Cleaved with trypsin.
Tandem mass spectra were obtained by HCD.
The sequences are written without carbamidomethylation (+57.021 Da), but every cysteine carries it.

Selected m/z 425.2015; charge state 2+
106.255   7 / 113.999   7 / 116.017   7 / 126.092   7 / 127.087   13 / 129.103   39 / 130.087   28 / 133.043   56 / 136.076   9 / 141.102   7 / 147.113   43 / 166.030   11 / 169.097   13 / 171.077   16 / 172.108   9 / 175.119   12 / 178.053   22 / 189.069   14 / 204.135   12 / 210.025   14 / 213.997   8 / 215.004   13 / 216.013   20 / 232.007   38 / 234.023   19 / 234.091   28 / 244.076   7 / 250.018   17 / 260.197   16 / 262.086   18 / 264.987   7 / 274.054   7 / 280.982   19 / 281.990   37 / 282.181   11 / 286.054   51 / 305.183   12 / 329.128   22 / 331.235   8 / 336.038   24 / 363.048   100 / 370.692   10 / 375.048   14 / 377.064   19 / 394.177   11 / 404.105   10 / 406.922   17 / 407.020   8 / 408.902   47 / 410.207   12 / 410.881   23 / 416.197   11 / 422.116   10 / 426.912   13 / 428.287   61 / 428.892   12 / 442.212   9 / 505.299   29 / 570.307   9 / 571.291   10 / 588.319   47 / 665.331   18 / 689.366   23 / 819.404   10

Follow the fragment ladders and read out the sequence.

The neutral mass of the precursor (m/z 425.2015, 2+) is 848.388 Da.

We read the y series from the C-terminus, starting from water plus a proton (19.018):
y1 147.113: +128.095 = K
y2 260.197: +113.084 = L/I
y3 331.235: +71.038 = A
y4 428.287: +97.052 = P
y5 588.319: +160.032 = C(+57.02)
y6 689.366: +101.047 = T
From the final y ion to the whole peptide (MH+): 160.03 = C(+57.02)

b ladder (N-terminus first), start = proton (1.007):
b2 262.086: +261.079 = a gap that may be C(+57.02) + T, or M(+15.99) + N (this step gives no order)
b3 422.116: +160.030 = C(+57.02)

Match: CTCPALK, calculated mass 848.388 Da. These steps cannot tell L from I.

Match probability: 0.99
Fragment annotation:
y1	147.113
y2	260.197
y3	331.235
y4	428.287
y5	588.319
y6	689.366
b2	262.086
b3	422.116
y1-H2O	129.103
y1-NH3	130.087
y5-NH3	571.291
b2-H2O	244.076
b3-H2O	404.105
a1	133.043
a2	234.091
precursor-H2O 2+	416.197
PAL internal	282.181
CPA internal	329.128
CPAL internal	442.212